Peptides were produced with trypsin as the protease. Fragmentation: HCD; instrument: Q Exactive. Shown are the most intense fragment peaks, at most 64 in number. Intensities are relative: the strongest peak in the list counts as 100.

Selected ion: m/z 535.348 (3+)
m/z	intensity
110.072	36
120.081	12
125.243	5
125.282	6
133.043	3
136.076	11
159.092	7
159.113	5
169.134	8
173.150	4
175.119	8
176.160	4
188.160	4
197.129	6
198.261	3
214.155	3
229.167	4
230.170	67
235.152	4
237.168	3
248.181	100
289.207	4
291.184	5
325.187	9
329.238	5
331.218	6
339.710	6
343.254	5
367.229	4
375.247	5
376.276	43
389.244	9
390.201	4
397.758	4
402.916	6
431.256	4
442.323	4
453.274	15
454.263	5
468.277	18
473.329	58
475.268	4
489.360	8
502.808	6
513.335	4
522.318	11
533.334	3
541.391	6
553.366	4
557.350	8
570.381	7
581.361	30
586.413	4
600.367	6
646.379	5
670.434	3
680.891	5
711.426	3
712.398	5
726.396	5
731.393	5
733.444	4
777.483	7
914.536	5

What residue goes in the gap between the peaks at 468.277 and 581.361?
A difference of 113.084 is observed; it matches leucine or isoleucine (L/I), residue mass 113.084.

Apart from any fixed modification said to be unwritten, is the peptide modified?
Yes. Reportable: a TMT 6/10/11-plex tag on the N-terminus and a TMT 6/10/11-plex tag on K10.

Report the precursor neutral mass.
The expression (m/z − 1.00728) × 3 evaluates to 1603.022 Da.

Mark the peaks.
376.28 -> y1 | 473.33 -> y2 | 237.17 -> y2++ | 586.41 -> y3 | 331.22 -> b1 | 468.28 -> b2 | 581.36 -> b3 | 291.18 -> b3++ | 339.71 -> b4++ | 777.48 -> b5 | 389.24 -> b5++ | 453.27 -> b6++ | 557.35 -> b8-H2O++ | 553.37 -> a3 | 325.19 -> int. PVQ | 110.07 -> imm H | 230.17 -> tag ion

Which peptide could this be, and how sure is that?
(tmt)-THLPVQLIPK(tmt)
Conf.: almost certain

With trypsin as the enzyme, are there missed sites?
Missed sites: 0.

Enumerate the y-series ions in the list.
y1, y2 and y3.